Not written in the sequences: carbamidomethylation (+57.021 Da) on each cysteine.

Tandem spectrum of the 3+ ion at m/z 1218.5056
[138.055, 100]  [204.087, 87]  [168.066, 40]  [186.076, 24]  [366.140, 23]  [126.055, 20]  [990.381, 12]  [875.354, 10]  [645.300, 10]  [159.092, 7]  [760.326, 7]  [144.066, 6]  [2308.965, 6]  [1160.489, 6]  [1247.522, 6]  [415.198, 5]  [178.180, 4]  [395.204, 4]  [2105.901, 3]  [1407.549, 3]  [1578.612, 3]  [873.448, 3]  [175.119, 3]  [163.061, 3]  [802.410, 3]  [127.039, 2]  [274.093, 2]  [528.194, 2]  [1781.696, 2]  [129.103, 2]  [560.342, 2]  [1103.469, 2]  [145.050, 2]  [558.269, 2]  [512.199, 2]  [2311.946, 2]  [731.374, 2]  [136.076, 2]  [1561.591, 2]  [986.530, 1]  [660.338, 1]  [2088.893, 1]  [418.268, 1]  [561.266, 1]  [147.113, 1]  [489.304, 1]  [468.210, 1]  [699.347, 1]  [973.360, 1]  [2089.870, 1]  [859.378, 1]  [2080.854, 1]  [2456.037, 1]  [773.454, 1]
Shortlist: unassigned
Measured neutral mass: 3652.495 Da

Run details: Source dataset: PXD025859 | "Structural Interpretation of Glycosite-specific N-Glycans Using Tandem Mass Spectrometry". Sample details: organism: Mus musculus; material: brain; treatment: hexosaminidase. The sample was digested using trypsin. Instrument: Orbitrap Fusion Lumos (fragmentation by HCD).